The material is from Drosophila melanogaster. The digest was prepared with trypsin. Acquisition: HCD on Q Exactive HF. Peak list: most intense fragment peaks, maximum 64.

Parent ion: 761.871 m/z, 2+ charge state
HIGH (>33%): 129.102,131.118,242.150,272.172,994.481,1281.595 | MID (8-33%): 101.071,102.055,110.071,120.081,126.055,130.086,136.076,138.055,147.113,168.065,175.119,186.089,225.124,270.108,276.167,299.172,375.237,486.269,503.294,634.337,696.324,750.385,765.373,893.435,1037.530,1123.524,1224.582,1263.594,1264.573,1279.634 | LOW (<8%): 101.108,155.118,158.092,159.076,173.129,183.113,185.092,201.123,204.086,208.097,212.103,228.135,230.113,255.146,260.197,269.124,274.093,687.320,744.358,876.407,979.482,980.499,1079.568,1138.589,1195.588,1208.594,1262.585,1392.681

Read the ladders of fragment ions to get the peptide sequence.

In neutral form, the 2+ precursor at m/z 761.871 has a mass of 1521.727 Da.

The y-ion series, read from the C-terminus, with a start of 19.018 (water plus a proton):
y1 175.119: +156.101 = R
y2 276.167: +101.048 = T
y3 375.237: +99.070 = V
y4 503.294: +128.057 = Q
y5 634.337: +131.043 = M
y6 765.373: +131.036 = M
y7 893.435: +128.062 = Q
y8 994.481: +101.046 = T
y9 1123.524: +129.043 = E
y10 1224.582: +101.058 = T
y11 1281.595: +57.013 = G
What is left from the last y ion to MH+: 241.14 = a gap that could be L/I + Q

Take a proton (1.007) as the start and read the b series from the N-terminus:
b2 242.150: +241.143 = a gap that could be L/I + Q
b3 299.172: +57.022 = G

Partial sequence: [gap 241.143]GTETQMMQVTR.

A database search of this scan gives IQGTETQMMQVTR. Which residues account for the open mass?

IQ weighs 241.143, for the gap of 241.143.
The peptide's calculated mass is 1521.728 Da.

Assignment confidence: firm, 99%
Assigned peaks:
imm. Q 101.071
imm. E 102.055
y1-NH3+ 158.092
internal GT 159.076
internal VT-CO 173.129
y1+ 175.119
internal VT-H2O 183.113
internal QG 186.089
internal VT 201.123
internal TQ-H2O 212.103
b2-NH3+ 225.124
internal QV 228.135
internal TQ 230.113
b2+ 242.150
y2+ 276.167
b3+ 299.172
y3+ 375.237
y4-NH3+ 486.269
y4+ 503.294
y5+ 634.337
y12-H2O++ 696.324
y6+ 765.373
y7-NH3+ 876.407
y7+ 893.435
y8+ 994.481
y9+ 1123.524
y10+ 1224.582
y11-H2O+ 1263.594
y11-NH3+ 1264.573
y11+ 1281.595